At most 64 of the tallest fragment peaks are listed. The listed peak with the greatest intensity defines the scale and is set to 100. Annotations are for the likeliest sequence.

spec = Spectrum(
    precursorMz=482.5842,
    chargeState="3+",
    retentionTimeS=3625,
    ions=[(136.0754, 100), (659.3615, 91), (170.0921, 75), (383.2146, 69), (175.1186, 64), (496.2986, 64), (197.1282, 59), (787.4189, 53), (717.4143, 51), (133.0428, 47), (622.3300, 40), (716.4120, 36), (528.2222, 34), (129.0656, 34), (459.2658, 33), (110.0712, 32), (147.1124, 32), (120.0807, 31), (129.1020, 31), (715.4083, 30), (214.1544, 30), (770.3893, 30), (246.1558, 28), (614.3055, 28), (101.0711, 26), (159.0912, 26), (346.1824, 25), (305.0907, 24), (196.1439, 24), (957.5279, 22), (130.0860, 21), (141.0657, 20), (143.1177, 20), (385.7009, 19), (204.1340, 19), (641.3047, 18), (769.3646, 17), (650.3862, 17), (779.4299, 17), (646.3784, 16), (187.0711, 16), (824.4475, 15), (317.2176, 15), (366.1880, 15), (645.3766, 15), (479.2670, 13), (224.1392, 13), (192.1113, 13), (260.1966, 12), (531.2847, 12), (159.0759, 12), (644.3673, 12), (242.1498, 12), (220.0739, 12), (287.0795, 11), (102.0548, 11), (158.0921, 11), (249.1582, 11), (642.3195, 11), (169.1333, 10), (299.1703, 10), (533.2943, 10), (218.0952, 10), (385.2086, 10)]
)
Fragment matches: 136.0754 -> immonium Y, 659.3615 -> y5, 383.2146 -> y3, 175.1186 -> y1, 496.2986 -> y4, 787.4189 -> y6, 133.0428 -> immonium C(cam), 528.2222 -> b5-H2O, 110.0712 -> immonium H, 214.1544 -> a2, 770.3893 -> y6-NH3, 246.1558 -> y2, 101.0711 -> a1, 305.0907 -> int C(+57.02)SG, 957.5279 -> y8, 385.7009 -> y6-NH3++, 641.3047 -> b6-H2O, 769.3646 -> b7-H2O, 366.1880 -> y3-NH3, 479.2670 -> y8++, 224.1392 -> b2-H2O, 192.1113 -> y3++, 242.1498 -> b2, 287.0795 -> int C(+57.02)SG-H2O, 158.0921 -> y1-NH3, 299.1703 -> int GLQ
Proposed sequence: QIC(+57.02)SGLQYLHAR
Chance of being right: 99%
Mods: carbamidomethylation on C3 | Elemental formula: C62H100N20O18S | Theoretical neutral mass: 1444.7245 Da | Precursor error: +4.3 ppm | Backbone bonds with an ion: 8 of 11 | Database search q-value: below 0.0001 | Stretches of unproven order: Q1-I2, C3-S4, G5-L6

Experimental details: Species sampled: Mytilus edulis. Cleaved with trypsin. The mass spectrometer used for acquisition was Q Exactive.